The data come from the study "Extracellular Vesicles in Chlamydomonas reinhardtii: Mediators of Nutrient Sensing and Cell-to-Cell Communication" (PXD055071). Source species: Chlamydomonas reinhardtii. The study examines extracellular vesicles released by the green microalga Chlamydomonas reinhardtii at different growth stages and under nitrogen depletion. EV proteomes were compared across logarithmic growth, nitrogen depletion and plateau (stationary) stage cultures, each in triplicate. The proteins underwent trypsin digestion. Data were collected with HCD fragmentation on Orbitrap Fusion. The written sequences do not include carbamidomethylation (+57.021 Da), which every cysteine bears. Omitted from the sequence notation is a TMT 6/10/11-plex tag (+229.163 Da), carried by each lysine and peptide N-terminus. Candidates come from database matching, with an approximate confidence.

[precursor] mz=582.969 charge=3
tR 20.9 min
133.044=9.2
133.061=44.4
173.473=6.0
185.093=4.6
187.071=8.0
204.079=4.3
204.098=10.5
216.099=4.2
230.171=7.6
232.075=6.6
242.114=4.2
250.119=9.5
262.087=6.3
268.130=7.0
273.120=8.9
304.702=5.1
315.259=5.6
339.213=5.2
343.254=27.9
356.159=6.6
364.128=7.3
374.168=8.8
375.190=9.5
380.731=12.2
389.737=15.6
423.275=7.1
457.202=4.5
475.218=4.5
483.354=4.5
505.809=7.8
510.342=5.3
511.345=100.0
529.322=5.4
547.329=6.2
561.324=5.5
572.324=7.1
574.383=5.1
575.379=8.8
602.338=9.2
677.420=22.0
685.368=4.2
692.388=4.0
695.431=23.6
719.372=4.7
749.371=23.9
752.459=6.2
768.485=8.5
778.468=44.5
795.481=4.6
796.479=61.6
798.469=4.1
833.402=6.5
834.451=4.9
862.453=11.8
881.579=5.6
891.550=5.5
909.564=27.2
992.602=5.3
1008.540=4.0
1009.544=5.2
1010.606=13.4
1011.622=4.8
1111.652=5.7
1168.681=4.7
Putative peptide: LPAPSTITTGNTCAN
Match confidence: 0.99
Share of listed intensity explained: 66%
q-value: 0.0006
Measured neutral mass: 1745.885 Da
Termini: one end was not made by the enzyme
Peaks accounted for: y1 +N (133.061) | y2 +A (204.098) | y3 +C (364.128) | b1 +L (343.254) | b3 +PA (511.345) | b5 +PS (695.431) | b6 +T (796.479) | b7 +I (909.564) | b8 +T (1010.606) | b9 +T (1111.652) | b10 +G (1168.681) | y2-17 (187.071) | b5-18 (677.420) | b6-18 (778.468) | b7-18 (891.550) | b8-18 (992.602) | a1 (315.259) | a3 (483.354) | a6 (768.485) | int. PS (185.093) | int. CA-28 (204.079) | int. NT (216.099) | int. CA (232.075) | int. TC (262.087) | int. TGN (273.120) | int. TTGN (374.168) | immonium C(cam) (133.044) | tag ion (230.171)